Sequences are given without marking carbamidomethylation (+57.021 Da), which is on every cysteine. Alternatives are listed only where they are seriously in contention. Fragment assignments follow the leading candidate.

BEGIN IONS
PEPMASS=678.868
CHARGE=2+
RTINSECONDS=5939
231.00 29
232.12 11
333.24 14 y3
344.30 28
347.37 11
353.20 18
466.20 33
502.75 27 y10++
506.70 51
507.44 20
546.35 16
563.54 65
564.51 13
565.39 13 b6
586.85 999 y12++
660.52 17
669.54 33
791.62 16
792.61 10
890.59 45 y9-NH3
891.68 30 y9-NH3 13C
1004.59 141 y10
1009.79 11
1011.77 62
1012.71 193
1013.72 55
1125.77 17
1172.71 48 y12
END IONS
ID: ALPAPDFAAAVTGR
P(correct): 90%
Modified residues: none; Monoisotopic mass: 1355.7197 Da; Matched intensity: 65%; Cleavages seen: 4 of 13; Neutral mass: 1355.721 Da

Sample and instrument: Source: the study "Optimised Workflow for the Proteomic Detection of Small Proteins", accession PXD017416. The sample derives from Bacillus subtilis subsp. subtilis str. 168. Recorded for this sample: strain: 168 trp+; material: cells; extract: trypsin digest; method: LTQ Orbitrap Elite, CID. Digest: trypsin. Precursors were fragmented using CID. Expect fragment mass errors of up to 0.5 m/z.